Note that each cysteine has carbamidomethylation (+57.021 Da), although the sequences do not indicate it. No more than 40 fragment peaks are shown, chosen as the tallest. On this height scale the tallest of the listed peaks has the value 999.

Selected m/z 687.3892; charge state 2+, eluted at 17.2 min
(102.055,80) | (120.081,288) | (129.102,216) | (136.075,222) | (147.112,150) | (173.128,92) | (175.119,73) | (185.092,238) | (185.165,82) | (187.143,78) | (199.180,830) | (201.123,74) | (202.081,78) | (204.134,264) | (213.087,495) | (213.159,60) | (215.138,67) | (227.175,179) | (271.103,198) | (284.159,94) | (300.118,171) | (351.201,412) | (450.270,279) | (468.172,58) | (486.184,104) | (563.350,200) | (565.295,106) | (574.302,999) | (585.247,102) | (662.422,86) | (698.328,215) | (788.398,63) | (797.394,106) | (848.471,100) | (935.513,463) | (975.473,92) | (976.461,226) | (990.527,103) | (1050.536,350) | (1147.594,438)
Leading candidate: LIPDSGEVLVFGK (very strong)
Mods: none | Mass error: +2.6 ppm | Bonds covered: 10 of 12 | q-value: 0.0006 | Source protein: ABC transporter G family member 20 (abcG20, Q8T674) | Protein positions: 64-76
Matched peaks: 147.112 -> y_1 | 204.134 -> y_2 | 351.201 -> y_3 | 450.270 -> y_4 | 563.350 -> y_5 | 662.422 -> y_6 | 848.471 -> y_8 | 935.513 -> y_9 | 1050.536 -> y_10 | 1147.594 -> y_11 | 574.302 -> y_11(2+) | 227.175 -> b_2 | 129.102 -> y_1-H2O | 565.295 -> b_6-H2O | 199.180 -> a_2 | 185.092 -> PD-CO internal | 185.165 -> VL-CO internal | 213.087 -> PD internal | 213.159 -> VL internal | 300.118 -> PDS internal | 486.184 -> PDSGE internal | 585.247 -> PDSGEV internal | 102.055 -> imm. E | 120.081 -> imm. F

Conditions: Organisms in this study: Dictyostelium discoideum and Salmonella enterica subsp. enterica serovar Typhimurium str. 14028S. Sample details: fraction: gel slice 1. Digestion protease: trypsin. Peptides were fragmented with HCD and the spectra were recorded on Q Exactive.